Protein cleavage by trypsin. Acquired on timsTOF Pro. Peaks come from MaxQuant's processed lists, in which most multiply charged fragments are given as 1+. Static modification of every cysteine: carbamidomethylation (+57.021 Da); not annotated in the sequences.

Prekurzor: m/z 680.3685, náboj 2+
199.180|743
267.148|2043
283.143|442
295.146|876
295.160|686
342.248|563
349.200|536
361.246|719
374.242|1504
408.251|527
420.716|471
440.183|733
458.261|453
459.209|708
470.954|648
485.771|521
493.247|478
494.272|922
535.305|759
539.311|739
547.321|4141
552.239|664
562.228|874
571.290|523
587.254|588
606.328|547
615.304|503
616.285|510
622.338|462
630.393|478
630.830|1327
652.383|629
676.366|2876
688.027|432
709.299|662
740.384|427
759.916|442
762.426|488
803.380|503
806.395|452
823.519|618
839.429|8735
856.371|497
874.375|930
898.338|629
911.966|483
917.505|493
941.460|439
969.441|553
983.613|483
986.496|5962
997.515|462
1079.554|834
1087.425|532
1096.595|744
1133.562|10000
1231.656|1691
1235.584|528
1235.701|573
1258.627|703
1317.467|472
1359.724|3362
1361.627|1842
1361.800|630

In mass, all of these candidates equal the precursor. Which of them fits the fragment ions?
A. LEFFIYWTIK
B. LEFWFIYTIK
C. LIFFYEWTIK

Select C (LIFFYEWTIK).

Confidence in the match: 0.99
Ion assignments: y8 (1133.562) | y6 (839.429) | y7 (986.496) | y4 (547.321) | p (1359.724) | y5 (676.366) | int. FF-CO (267.148) | b3 (374.242) | int. FF (295.146) | a2 (199.180) | int. FYE (440.183) | y3 (361.246) | int. IFFY (571.290)